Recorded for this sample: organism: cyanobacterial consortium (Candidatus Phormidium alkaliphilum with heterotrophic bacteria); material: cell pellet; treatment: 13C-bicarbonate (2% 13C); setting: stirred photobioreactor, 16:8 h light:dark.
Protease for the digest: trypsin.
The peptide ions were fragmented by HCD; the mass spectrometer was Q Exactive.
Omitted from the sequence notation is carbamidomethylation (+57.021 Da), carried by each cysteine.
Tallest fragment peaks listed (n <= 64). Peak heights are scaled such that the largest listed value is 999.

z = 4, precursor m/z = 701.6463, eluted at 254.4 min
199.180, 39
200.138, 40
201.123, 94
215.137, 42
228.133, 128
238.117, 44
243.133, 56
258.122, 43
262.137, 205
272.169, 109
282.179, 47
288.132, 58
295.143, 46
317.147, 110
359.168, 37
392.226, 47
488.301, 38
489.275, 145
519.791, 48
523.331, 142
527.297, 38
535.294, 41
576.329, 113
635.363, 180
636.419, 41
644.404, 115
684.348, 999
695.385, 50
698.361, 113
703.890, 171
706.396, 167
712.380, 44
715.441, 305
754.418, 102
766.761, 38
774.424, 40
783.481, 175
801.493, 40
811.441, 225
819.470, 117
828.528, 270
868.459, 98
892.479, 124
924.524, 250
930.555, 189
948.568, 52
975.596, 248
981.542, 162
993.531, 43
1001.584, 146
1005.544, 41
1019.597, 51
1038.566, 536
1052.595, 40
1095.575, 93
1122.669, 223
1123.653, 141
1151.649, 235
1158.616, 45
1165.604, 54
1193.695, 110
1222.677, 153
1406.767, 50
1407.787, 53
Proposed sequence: AVGVAHYLLGGIATTWAFFLARIISVG
Probability: 99%
Chemical formula: C135H207N33O32; Precursor mass error: -0.9 ppm; Intensity explained: 53%; Bonds covered: 17 of 26; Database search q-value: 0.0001; Stretches of unproven order: A1-G3, V4-H6, T14-W16, S25-G27
Annotation:
a3+ 200.138
internal IS 201.123
b3+ 228.133
internal WA 258.122
y3+ 262.137
internal TW 288.132
internal FF 295.143
internal TWA 359.168
y5+ 488.301
b11++ 519.791
internal HYLL 527.297
b6+ 535.294
b12++ 576.329
y6+ 644.404
b7+ 698.361
b15-H2O++ 703.890
y7+ 715.441
b8+ 811.441
y8+ 828.528
b9+ 924.524
y9+ 975.596
b10+ 981.542
b11+ 1038.566
y10+ 1122.669
a12+ 1123.653
b12+ 1151.649
b22++ 1158.616
y11+ 1193.695
b13+ 1222.677
b15-H2O+ 1406.767